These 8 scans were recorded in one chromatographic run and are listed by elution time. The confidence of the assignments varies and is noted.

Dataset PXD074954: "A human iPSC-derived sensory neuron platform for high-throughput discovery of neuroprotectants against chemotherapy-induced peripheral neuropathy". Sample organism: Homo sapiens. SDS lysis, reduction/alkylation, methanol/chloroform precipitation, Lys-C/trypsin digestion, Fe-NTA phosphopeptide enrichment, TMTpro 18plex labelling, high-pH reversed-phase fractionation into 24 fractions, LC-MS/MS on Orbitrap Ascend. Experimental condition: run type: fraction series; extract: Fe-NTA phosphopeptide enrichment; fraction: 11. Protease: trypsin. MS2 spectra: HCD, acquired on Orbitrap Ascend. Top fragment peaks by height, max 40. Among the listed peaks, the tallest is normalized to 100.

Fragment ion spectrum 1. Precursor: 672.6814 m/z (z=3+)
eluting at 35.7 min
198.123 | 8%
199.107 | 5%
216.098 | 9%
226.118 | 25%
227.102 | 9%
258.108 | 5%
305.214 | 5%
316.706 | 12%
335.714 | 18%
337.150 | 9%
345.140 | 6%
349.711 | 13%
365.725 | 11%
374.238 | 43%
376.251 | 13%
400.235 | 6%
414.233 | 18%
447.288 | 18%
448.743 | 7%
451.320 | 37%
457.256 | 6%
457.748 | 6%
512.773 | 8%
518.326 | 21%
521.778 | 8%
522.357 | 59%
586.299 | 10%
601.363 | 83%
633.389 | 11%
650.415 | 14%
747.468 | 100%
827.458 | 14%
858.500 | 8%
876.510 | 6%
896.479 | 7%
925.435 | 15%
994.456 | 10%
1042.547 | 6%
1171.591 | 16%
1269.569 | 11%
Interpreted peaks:
747.47,y4+
601.36,b4-H3PO4+
522.36,y2+
374.24,y4++
451.32,y1+
226.12,int PQ
518.33,b3+
447.29,b2+
1171.59,b9-H3PO4+
925.44,b6+
827.46,b6-H3PO4+
650.42,y3+
376.25,b1+
633.39,y3-NH3+
365.73,y4-NH3++
1269.57,b9+
994.46,b7-H2O+
216.10,int SQ
227.10,int PE
198.12,int PQ-CO
858.50,y5-H2O+
876.51,y5+
345.14,int ESQ
1042.55,b8-H3PO4+
258.11,int QE
199.11,int PE-CO
305.21,cleaved tag
Peptide: [TMTpro]-AAAT[Phospho]PESQEPQAK[TMTpro]
Confidence: 99%
Precursor mass error: +0.1 ppm
Source protein: MARCKS-related protein (MARCKSL1, P49006)
Measured neutral mass: 2015.022 Da

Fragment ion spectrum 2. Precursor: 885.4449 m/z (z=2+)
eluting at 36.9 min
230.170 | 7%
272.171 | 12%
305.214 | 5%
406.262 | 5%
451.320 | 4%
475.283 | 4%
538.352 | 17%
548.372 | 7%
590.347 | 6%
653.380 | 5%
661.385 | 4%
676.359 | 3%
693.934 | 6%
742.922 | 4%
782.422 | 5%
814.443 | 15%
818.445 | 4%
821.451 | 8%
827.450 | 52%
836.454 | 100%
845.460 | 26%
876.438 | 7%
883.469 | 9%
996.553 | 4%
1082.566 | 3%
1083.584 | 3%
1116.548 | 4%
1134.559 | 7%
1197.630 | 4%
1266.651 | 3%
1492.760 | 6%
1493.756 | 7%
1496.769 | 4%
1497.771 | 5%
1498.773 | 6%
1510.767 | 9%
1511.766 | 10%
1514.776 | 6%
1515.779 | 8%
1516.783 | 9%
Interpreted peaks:
836.45,prec-H3PO4++
538.35,y2+
883.47,y5+
876.44,prec-H2O++
1134.56,b8-H3PO4+
653.38,y3+
305.21,cleaved tag
406.26,b1+
782.42,y4+
996.55,y6+
451.32,y1+
475.28,b2-H3PO4+
1197.63,y8+
676.36,b4-H3PO4+
1266.65,y9-H3PO4+
1083.58,y7+
Peptide: [TMTpro]-TS[Phospho]NSLTEDSK[TMTpro]
Confidence: 98%
Precursor mass error: +0.6 ppm
Source protein: TP53-binding protein 1 (TP53BP1, Q12888)
Measured neutral mass: 1768.875 Da

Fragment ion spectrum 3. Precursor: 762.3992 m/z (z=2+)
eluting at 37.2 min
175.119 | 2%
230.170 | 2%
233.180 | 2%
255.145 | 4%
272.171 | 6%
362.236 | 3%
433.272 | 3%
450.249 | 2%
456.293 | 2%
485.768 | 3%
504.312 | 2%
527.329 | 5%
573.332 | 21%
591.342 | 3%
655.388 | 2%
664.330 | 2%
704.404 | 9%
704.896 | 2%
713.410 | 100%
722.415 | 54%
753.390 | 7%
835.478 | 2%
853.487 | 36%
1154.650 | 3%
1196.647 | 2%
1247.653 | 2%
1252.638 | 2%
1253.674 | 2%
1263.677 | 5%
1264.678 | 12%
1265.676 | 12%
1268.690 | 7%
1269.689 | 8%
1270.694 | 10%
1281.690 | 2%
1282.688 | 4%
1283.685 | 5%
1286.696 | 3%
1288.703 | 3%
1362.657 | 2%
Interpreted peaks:
713.41,prec-H3PO4++
853.49,y8+
573.33,b4-H3PO4+
753.39,prec-H2O++
272.17,y2+
527.33,y5+
255.15,y2-NH3+
433.27,b2+
362.24,b1+
1154.65,b10-H3PO4+
504.31,b3+
456.29,y4+
175.12,y1+
655.39,y6+
835.48,y8-H2O+
Peptide: [TMTpro]-GAAS[Phospho]PTQAALPR
Confidence: 99%
Precursor mass error: +0.6 ppm
Source protein: Ras-associating and dilute domain-containing protein (RADIL, Q96JH8)
Measured neutral mass: 1522.784 Da

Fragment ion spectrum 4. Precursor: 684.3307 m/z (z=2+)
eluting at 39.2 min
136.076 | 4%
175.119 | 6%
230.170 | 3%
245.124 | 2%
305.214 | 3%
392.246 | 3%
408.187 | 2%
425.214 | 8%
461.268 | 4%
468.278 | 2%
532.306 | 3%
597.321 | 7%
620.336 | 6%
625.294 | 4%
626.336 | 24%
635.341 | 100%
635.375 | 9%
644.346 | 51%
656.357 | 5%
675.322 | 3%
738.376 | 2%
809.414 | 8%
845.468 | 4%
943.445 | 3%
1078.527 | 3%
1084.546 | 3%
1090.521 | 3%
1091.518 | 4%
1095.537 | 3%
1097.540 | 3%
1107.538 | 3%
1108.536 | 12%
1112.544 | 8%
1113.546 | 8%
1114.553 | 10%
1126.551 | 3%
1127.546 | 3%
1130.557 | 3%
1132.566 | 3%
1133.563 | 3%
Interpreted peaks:
635.34,prec-H3PO4++
425.21,y3+
809.41,y7+
175.12,y1+
136.08,imm. Y
625.29,y5+
461.27,b2-H3PO4+
845.47,b6-H3PO4+
675.32,prec-H2O++
305.21,cleaved tag
392.25,b1+
532.31,b3-H3PO4+
943.45,b6+
245.12,y2-NH3+
408.19,y3-NH3+
738.38,y6+
Peptide: [TMTpro]-SS[Phospho]ALAEYSR
Confidence: 95%
Precursor mass error: +1.0 ppm
Source protein: Nonsense-mediated mRNA decay factor SMG9 (SMG9, Q9H0W8)
Measured neutral mass: 1366.647 Da

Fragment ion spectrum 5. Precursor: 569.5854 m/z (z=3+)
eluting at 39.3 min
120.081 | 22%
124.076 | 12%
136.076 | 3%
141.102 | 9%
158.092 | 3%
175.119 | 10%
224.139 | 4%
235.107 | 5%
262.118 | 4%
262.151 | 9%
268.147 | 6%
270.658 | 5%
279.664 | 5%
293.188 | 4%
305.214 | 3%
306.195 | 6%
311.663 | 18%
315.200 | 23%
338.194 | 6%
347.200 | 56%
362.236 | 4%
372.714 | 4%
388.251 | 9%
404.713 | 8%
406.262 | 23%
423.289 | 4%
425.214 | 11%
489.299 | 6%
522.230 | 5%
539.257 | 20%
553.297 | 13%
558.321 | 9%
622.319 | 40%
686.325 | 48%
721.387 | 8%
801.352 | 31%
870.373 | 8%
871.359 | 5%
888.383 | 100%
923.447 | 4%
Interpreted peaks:
888.38,y7+
686.33,y5+
622.32,b3-H3PO4+
801.35,y6+
406.26,b1+
120.08,imm. F
539.26,y4+
553.30,b2+
425.21,y3+
175.12,y1+
262.15,y2+
870.37,y7-H2O+
721.39,b4-H3PO4+
489.30,b2-CH4SO+
522.23,y4-NH3+
871.36,y7-NH3+
923.45,b6-H3PO4+
262.12,int FN
158.09,y1-NH3+
305.21,cleaved tag
136.08,imm. Y
Peptide: [TMTpro]-TM[Oxidation]S[Phospho]VSDFNYSR
Confidence: 98%
Precursor mass error: +0.0 ppm
Source protein: Erbin (ERBIN, Q96RT1)
Measured neutral mass: 1705.734 Da

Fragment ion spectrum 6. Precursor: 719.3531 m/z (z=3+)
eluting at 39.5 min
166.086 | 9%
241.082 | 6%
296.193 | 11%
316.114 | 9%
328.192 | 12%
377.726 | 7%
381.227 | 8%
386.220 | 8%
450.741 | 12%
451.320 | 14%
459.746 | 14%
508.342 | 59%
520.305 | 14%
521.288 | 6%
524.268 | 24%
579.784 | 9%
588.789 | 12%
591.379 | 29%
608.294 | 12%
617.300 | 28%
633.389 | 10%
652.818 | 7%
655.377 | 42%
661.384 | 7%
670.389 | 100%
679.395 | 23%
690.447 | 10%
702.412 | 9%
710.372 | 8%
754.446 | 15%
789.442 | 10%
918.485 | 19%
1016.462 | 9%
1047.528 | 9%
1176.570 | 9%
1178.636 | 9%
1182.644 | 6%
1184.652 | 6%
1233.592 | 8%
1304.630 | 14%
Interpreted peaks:
508.34,y2+
655.38,y3+
591.38,y3-CH4SO+
918.49,b6-H3PO4+
754.45,y4+
451.32,y1+
1304.63,b10-H3PO4+
520.31,b2+
328.19,y3++
296.19,y3-CH4SO++
633.39,b3+
789.44,b5-H3PO4+
690.45,y4-CH4SO+
1016.46,b6+
316.11,int EEG
1176.57,b8-H3PO4+
1047.53,b7-H3PO4+
702.41,b4-H3PO4+
1233.59,b9-H3PO4+
377.73,y4++
Peptide: [TMTpro]-SQLS[Phospho]SEEEGAVM[Oxidation]GK[TMTpro]
Confidence: 70%
Other candidates: [TMTpro]-SQLSS[Phospho]EEEGAVM[Oxidation]GK[TMTpro] (prob. 30%)
The site of the modification is ambiguous.
Source protein: Centrosomal protein of 162 kDa (CEP162, Q5TB80)
Measured neutral mass: 2155.037 Da

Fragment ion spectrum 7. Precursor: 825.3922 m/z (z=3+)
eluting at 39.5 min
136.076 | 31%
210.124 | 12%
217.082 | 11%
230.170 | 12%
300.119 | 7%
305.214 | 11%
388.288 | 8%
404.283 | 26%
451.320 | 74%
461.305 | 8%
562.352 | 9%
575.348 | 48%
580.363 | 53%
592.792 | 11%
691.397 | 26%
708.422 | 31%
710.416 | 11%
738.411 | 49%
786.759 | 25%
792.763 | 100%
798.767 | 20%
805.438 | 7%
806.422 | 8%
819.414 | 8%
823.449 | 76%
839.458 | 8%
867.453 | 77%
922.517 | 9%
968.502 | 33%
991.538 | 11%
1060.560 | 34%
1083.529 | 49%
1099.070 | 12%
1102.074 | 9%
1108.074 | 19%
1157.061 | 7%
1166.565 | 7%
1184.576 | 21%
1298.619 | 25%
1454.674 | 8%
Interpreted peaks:
867.45,b5+
823.45,y4+
451.32,y1+
580.36,y2+
738.41,b4+
1083.53,b7+
575.35,b3+
968.50,b6+
708.42,y3+
136.08,imm. Y
404.28,b1+
691.40,y3-NH3+
1298.62,b9+
1184.58,b8+
305.21,cleaved tag
217.08,int TD
991.54,y6-H3PO4+
710.42,a4+
562.35,y2-H2O+
922.52,y5+
806.42,y4-NH3+
461.31,b2+
1454.67,b11-H3PO4+
839.46,a5+
1166.57,b8-H2O+
805.44,y4-H2O+
Peptide: [TMTpro]-VGNYETDTNSS[Phospho]VDQEK[TMTpro]
Confidence: 85%
Other candidates: [TMTpro]-VGNYETDTNS[Phospho]SVDQEK[TMTpro] (prob. 15%)
The site of the modification is ambiguous.
Precursor mass error: +1.6 ppm
Source protein: EH domain-binding protein 1 (EHBP1, Q8NDI1)
Measured neutral mass: 2473.155 Da

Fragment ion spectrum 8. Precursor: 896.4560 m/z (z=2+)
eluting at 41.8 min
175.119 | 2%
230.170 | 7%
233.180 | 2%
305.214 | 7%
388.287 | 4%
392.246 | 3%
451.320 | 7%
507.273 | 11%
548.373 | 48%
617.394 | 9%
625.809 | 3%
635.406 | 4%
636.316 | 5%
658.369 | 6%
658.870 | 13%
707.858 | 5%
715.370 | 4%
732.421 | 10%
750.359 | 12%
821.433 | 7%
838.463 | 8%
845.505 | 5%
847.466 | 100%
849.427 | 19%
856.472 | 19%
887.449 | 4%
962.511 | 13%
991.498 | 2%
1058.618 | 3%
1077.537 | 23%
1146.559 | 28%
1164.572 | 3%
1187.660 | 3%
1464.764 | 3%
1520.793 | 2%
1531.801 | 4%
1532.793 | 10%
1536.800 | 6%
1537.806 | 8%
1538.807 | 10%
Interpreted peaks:
847.47,prec-H3PO4++
548.37,y2+
1146.56,b8-H3PO4+
1077.54,b7+
849.43,b5+
962.51,b6+
750.36,b4+
507.27,b2+
732.42,y4-H3PO4+
617.39,y3-H3PO4+
451.32,y1+
305.21,cleaved tag
821.43,a5+
636.32,b3+
845.51,y5-H3PO4+
887.45,prec-H2O++
715.37,y3+
392.25,b1+
1187.66,y8-H3PO4+
1058.62,y7-H3PO4+
Peptide: [TMTpro]-SDENVLDS[Phospho]PK[TMTpro]
Confidence: 99%
Precursor mass error: +1.4 ppm
Source protein: Bridge-like lipid transfer protein family member 1 (BLTP1, Q2LD37)
Measured neutral mass: 1790.897 Da